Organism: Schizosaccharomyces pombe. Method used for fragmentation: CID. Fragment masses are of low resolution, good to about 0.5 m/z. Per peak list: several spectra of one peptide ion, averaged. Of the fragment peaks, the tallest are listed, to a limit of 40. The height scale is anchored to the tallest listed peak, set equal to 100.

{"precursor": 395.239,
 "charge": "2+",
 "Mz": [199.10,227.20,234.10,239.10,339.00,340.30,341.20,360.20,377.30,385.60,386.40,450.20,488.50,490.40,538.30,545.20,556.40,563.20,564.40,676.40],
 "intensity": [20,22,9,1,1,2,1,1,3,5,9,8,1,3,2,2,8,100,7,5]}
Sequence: ILLTDSK (prob. 0.98)
PTMs: none
Chemical formula: C35H64N8O12
Theoretical neutral mass: 788.4644 Da
Matched intensity: 88%
Protein match: General negative regulator of transcription subunit 1 (not1, P87112)
Taxon: Schizosaccharomyces pombe
Annotated peaks: 199.10 is a2 | 227.20 is b2 | 234.10 is y2 | 340.30 is b3 | 386.40 is precursor-H2O(2+) | 450.20 is y4 | 538.30 is b5-H2O | 556.40 is b5 | 563.20 is y5 | 676.40 is y6